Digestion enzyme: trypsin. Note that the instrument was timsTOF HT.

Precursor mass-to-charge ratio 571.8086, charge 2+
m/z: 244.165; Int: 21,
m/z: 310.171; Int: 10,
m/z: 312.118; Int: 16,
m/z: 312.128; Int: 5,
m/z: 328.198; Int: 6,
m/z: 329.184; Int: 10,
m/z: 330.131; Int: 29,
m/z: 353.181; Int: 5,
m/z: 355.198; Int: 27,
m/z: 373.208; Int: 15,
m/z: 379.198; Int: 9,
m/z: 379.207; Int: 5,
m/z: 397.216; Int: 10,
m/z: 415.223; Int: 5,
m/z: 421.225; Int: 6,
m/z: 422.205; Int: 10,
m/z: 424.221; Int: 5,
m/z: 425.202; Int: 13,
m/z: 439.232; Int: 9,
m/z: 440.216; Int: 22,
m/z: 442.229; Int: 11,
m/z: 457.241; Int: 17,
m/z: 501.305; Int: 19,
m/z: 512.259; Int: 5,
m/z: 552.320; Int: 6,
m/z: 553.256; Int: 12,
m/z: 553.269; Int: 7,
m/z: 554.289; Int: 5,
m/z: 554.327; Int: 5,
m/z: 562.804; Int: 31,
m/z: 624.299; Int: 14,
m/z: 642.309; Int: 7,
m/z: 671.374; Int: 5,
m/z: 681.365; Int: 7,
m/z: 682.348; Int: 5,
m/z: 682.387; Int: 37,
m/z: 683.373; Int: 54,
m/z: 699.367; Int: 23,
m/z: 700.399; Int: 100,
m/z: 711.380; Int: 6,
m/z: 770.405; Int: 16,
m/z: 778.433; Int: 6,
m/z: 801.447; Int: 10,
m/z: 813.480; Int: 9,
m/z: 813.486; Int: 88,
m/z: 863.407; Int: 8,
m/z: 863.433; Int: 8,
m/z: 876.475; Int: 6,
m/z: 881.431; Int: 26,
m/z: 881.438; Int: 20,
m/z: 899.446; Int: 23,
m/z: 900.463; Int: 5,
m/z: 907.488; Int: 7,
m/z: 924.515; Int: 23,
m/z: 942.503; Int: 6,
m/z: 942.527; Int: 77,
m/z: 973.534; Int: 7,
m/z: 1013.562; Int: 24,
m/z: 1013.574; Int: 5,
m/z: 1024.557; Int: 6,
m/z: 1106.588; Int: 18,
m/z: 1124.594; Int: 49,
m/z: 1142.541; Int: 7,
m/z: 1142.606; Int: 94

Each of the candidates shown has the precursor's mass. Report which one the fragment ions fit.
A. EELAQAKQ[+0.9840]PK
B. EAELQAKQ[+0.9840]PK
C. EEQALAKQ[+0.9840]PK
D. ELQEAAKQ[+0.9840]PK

EAELQAKQ[+0.9840]PK, labeled B. b and y ions matched: 8 for A, 11 for B, 7 for C and 8 for D.

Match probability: 99%
Peaks accounted for: y2 at 244.165 | b3-H2O at 312.118 | internal QAK at 328.198 | internal AKQ[+0.9840] at 329.184 | b3 at 330.131 | y3-H2O at 355.198 | y3 at 373.208 | b4-H2O at 425.202 | internal AELQ at 442.229 | internal QAKQ[+0.9840] at 457.241 | y4 at 501.305 | b5-H2O at 553.256 | parent-H2O++ at 562.804 | b6-H2O at 624.299 | b6 at 642.309 | y6-NH3 at 683.373 | y6 at 700.399 | b7 at 770.405 | y7 at 813.480 | b8-H2O at 881.438 | b8 at 899.446 | y8-H2O at 924.515 | y8 at 942.527 | y9 at 1013.562 | parent at 1142.606